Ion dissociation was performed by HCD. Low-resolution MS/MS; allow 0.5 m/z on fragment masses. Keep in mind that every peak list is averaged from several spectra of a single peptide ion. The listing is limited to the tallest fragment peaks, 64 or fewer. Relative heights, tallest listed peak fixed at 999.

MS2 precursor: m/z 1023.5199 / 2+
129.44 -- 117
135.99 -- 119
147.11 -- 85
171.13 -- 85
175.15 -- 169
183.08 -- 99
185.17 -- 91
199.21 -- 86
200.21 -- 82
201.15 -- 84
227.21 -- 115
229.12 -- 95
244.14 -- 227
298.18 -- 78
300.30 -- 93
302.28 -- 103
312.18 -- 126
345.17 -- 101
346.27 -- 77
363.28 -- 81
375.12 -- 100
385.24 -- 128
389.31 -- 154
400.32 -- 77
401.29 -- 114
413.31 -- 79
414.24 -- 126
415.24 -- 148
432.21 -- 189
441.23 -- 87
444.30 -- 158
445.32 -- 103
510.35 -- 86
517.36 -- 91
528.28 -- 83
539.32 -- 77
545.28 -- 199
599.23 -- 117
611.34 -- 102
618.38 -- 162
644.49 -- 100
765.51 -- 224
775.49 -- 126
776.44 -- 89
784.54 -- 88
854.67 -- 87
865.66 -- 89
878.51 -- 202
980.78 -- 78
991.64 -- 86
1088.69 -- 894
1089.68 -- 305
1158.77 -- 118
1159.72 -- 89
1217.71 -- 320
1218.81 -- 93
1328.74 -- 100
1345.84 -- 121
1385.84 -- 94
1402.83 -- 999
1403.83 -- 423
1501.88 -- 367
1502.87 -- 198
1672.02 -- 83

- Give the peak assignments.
  - y1 +R, 175.15
- y3 +TI, 389.31
- y5 +ND, 618.38
- y6 +F, 765.51
- y7 +L, 878.51
- y8 +I, 991.64
- y9 +P, 1088.69
- y10 +E, 1217.71
- y11 +Q, 1345.84
- y12 +G, 1402.83
- y13 +V, 1501.88
- y15 +GL, 1672.02
- b2 +DQ, 244.14
- b3 +M, 375.12
- b4 +G, 432.21
- b5 +L, 545.28
- b6 +V, 644.49
- y11-NH3, 1328.74
- y12-NH3, 1385.84
- b2-NH3, 227.21
- b4-H2O, 414.24
- b4-NH3, 415.24
- b5-NH3, 528.28
- a5, 517.36
- y9 M+1, 1089.68
- y10 M+1, 1218.81
- y12 M+1, 1403.83
- y13 M+1, 1502.87

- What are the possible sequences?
  1. DQMGLVGQEPILFNDTIR [99%]

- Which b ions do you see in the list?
  b2, b3, b4, b5 and b6.

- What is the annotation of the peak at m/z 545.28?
  m/z 545.28 is assigned as b5, that is, the first 5 residues (DQMGL), charge 1+.

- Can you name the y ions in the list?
  y1, y3, y5, y6, y7, y8, y9, y10, y11, y12, y13 and y15.

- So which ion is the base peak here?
  Assignment for m/z 1402.83: y12, i.e. the last 12 residues (GQEPILFNDTIR), charge 1+.